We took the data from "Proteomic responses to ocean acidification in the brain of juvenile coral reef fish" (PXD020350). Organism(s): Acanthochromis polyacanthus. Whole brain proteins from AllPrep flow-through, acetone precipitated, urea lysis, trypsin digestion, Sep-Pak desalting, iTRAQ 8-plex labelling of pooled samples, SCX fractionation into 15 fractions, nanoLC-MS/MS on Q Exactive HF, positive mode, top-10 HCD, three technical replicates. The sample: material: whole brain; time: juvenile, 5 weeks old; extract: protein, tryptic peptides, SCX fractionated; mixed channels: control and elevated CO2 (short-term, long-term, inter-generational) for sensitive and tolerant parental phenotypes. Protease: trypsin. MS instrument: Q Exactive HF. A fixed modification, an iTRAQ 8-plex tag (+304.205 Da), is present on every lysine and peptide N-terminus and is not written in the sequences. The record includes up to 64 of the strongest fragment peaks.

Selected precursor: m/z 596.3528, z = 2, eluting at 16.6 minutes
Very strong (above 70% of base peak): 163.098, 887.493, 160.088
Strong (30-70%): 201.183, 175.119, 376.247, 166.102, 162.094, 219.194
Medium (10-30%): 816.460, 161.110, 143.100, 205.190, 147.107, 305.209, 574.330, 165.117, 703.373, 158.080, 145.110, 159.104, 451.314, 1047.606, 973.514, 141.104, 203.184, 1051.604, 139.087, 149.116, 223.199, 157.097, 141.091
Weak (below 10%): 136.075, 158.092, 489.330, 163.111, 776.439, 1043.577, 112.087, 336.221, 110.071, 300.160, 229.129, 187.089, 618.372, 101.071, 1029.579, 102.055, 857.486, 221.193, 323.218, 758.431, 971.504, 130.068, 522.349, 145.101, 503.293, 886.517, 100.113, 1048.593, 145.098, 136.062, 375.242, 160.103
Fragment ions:
175.119 y1+ +R
503.293 y5+
574.330 y6+ +A
703.373 y7+ +E
816.460 y8+ +I
376.247 b1+ +A
489.330 b2+ +I
618.372 b3+ +E
776.439 b5+ +AS
158.092 y1-NH3+
229.129 y2-NH3+
758.431 b5-H2O+
102.055 Imm-E
112.087 Imm-R-NH3
Interpretation: AIEASVAAR
Confidence: very high
Other possibilities: none
PTMs: only the fixed ones | Molecular formula: C44[13C]7H90N15[15N]O16 | Calculated mass: 1190.6926 Da | Mass error: -1.3 ppm | Residues the ladder does not order: V6-A8